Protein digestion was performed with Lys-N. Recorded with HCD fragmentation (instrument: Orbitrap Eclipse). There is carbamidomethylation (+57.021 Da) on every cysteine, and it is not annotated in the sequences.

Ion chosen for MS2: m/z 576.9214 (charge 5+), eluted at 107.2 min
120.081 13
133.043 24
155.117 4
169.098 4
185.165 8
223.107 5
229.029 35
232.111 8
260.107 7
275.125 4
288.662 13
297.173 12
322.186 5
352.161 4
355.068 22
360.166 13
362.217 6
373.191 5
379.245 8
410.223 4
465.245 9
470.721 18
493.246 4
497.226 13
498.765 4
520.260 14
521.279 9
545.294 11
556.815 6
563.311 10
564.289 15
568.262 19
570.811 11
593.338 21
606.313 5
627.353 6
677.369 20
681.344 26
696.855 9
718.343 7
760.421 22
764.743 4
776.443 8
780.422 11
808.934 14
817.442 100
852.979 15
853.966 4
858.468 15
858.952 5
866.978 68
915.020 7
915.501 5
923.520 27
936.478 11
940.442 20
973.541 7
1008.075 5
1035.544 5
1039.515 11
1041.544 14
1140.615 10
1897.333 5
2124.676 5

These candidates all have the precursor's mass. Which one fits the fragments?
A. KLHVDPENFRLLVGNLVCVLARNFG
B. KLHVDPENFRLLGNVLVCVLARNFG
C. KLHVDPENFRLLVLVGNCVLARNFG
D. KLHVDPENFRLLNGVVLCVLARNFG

KLHVDPENFRLLGNVLVCVLARNFG, candidate B. Matched ions (b and y): 13 for A, 16 for B, 10 for C and 13 for D.

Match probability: 99%
Fragment assignments: 120.081 immonium F; 133.043 immonium C(cam); 223.107 y2; 232.111 int. VC-CO; 260.107 int. VC; 288.662 b5-NH3++; 297.173 b5++; 352.161 int. HVD; 362.217 b3-NH3; 373.191 int. LVC; 379.245 b3; 410.223 b7++; 465.245 int. LHVD; 493.246 y4; 545.294 b14+++; 564.289 y5; 593.338 b5; 677.369 y6; 760.421 b13++; 776.443 y7; 808.934 b14-NH3++; 817.442 b14++; 858.468 b15-NH3++; 866.978 b15++; 923.520 b16++; 936.478 y8; 1035.544 y9